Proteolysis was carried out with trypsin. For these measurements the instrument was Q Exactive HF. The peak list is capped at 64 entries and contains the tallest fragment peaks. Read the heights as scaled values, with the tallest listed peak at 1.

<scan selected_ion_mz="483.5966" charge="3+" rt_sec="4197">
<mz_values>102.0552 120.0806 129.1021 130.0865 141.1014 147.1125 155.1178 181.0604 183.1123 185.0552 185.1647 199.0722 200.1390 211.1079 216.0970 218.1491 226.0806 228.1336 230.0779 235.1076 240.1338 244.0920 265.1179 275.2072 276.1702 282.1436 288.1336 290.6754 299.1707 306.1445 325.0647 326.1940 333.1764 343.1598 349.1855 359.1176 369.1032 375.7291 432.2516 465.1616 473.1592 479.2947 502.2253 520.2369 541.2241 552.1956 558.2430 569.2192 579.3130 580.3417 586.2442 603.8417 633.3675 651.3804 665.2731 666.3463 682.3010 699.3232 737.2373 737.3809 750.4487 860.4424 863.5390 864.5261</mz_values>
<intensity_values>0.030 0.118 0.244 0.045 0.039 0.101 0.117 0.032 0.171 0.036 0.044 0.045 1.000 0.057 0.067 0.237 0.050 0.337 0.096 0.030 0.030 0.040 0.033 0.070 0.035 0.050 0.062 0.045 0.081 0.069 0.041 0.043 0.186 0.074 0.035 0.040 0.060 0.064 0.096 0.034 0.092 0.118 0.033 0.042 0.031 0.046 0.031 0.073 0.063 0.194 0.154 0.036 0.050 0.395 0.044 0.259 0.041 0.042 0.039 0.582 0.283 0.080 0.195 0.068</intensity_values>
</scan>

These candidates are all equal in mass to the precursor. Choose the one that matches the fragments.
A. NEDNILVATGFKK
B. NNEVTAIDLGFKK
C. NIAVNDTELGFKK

Option: A; peptide: NEDNILVATGFKK.

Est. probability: 99%
Peak identities:
| m/z | ion |
|---|---|
| 102.06 | E immonium |
| 120.08 | F immonium |
| 129.10 | y1-18 |
| 130.09 | y1-17 |
| 147.11 | y1 |
| 216.10 | a2 |
| 226.08 | b2-18 |
| 244.09 | b2 |
| 275.21 | y2 |
| 288.13 | TGF-18 internal |
| 290.68 | y5(2+) |
| 306.14 | TGF internal |
| 326.19 | y6(2+) |
| 343.16 | DNI internal |
| 359.12 | b3 |
| 375.73 | y7(2+) |
| 473.16 | b4 |
| 479.29 | y4 |
| 569.22 | b5-17 |
| 580.34 | y5 |
| 586.24 | b5 |
| 633.37 | y6-18 |
| 651.38 | y6 |
| 682.30 | b6-17 |
| 699.32 | b6 |
| 750.45 | y7 |
| 863.54 | y8 |